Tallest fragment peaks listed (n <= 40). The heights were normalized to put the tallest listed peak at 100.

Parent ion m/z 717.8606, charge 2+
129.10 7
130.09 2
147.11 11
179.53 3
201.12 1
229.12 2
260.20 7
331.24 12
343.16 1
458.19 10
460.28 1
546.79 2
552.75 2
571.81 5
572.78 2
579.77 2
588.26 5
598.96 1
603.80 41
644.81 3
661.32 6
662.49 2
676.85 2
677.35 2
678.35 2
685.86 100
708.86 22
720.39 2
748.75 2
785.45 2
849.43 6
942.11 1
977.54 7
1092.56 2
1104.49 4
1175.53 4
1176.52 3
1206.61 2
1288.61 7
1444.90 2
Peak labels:
129.10  y1-H2O+
130.09  y1-NH3+
147.11  y1+
201.12  a2+
229.12  b2+
260.20  y2+
331.24  y3+
343.16  b3+
458.19  b4+
460.28  y4+
546.79  y9++
552.75  b9++
571.81  y10-CH4SO++
588.26  b10++
603.80  y10++
644.81  b11++
661.32  y11++
685.86  precursor-CH4SO++
708.86  precursor-H2O++
720.39  y6+
849.43  y7+
977.54  y8+
1092.56  y9+
1104.49  b9+
1175.53  b10+
1206.61  y10+
1288.61  b11+
Suggested sequence: LDNDKEM[Oxidation]LEALK
P(correct): 0.99
Error: -0.4 ppm
Share of listed intensity explained: 91%
Bond coverage: 10 of 11
Protein: Conserved oligomeric Golgi complex subunit 6 (COG6, Q9Y2V7)
Residues: 47-58
Species: Homo sapiens
Neutral mass: 1433.707 Da
Stretches of unproven order: M7-L8

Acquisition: Sample: Homo sapiens. Digestion was done with trypsin. Precursors were fragmented using HCD.